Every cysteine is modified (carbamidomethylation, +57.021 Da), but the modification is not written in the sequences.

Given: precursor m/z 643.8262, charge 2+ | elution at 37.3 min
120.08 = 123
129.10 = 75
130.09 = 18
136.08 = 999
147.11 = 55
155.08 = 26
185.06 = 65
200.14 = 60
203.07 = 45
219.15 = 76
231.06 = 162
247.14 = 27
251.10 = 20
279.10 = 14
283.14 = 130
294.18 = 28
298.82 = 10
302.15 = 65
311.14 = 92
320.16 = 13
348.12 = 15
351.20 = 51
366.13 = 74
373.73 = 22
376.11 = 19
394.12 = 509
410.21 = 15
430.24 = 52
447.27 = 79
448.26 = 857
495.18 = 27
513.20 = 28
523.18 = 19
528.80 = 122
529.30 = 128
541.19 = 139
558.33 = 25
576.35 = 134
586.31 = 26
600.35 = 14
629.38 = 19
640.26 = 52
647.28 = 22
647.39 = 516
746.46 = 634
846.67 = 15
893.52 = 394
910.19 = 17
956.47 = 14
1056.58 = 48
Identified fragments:
y1 +K 147.11
y2 +F 294.18
y3 +G 351.20
y4 +P 448.26
y5 +K 576.35
y6 +A 647.39
y7 +V 746.46
y7 2+ 373.73
y8 +F 893.52
y8 2+ 447.27
y9 +Y 1056.58
y9 2+ 528.80
y10 2+ +D 586.31
b2 +DD 231.06
b3 +Y 394.12
b4 +F 541.19
b5 +V 640.26
y1-H2O 129.10
y1-NH3 130.09
y4-H2O 430.24
b3-H2O 376.11
b4-H2O 523.18
a2 203.07
a3 366.13
a4 513.20
internal PG 155.08
internal AK 200.14
internal FV-CO 219.15
internal FV 247.14
internal DY-CO 251.10
internal DY 279.10
internal YF-CO 283.14
internal PGF 302.15
internal YF 311.14
internal YFV 410.21
immonium F 120.08
immonium Y 136.08
y9 2+ 13C 529.30
Peptide call: DDYFVAKPGFK [0.99]
PTMs: none
Bonds covered: 10 of 10
Taxon: Homo sapiens

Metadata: Organism of origin: Homo sapiens. The method of fragmentation was HCD.